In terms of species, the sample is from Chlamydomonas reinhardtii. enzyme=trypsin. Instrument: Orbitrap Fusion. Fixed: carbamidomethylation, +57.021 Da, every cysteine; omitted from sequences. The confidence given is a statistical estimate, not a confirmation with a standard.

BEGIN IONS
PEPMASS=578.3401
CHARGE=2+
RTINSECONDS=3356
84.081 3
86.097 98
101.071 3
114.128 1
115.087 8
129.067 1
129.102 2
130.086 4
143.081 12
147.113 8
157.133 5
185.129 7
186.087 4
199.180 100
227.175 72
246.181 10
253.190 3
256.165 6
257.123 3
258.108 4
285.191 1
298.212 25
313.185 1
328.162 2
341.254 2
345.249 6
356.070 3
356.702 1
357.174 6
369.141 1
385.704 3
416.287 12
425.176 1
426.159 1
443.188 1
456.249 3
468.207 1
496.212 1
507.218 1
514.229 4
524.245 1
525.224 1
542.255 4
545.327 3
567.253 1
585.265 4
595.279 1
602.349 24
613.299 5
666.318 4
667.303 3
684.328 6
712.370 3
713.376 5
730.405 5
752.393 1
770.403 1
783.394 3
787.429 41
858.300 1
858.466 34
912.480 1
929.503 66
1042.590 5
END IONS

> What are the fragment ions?
| m/z | ion |
|---|---|
| 147.11 | y1 |
| 246.18 | y2 |
| 345.25 | y3 |
| 416.29 | y4 |
| 545.33 | y5 |
| 602.35 | y6 |
| 730.41 | y7 |
| 787.43 | y8 |
| 858.47 | y9 |
| 929.50 | y10 |
| 1042.59 | y11 |
| 227.18 | b2 |
| 298.21 | b3 |
| 129.10 | y1-H2O |
| 130.09 | y1-NH3 |
| 713.38 | y7-NH3 |
| 356.70 | y7-H2O 2+ |
| 770.40 | y8-NH3 |
| 385.70 | y8-NH3 2+ |
| 912.48 | y10-NH3 |
| 456.25 | y10-H2O 2+ |
| 199.18 | a2 |
| 115.09 | AA-CO internal |
| 129.07 | AG internal |
| 143.08 | AA internal |
| 157.13 | LA-CO internal |
| 185.13 | LA internal |
| 186.09 | GQ internal |
| 256.17 | LAA internal |
| 257.12 | AGQ internal |
| 258.11 | GEA internal |
| 313.19 | LAAG internal |
| 328.16 | AAGQ internal |
| 357.17 | GEAV internal |
| 84.08 | immonium K-NH3 |
| 86.10 | immonium L/I |
| 101.07 | immonium Q |

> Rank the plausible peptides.
1. LLAAGQGEAVVK | 99%

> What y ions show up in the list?
y1, y2, y3, y4, y5, y6, y7, y8, y9, y10 and y11.

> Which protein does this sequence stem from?
TROVE domain-containing protein (CHLRE_17g726850v5, A0A2K3CQP7), residues 83 to 94 (shared; other genes: 2).

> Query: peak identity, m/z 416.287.
m/z 416.287 is labelled y4, which refers to the last 4 residues (AVVK), charge 1+.

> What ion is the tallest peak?
The identity of the m/z 199.180 peak is a2: the first 2 residues (LL), charge 1+, minus CO.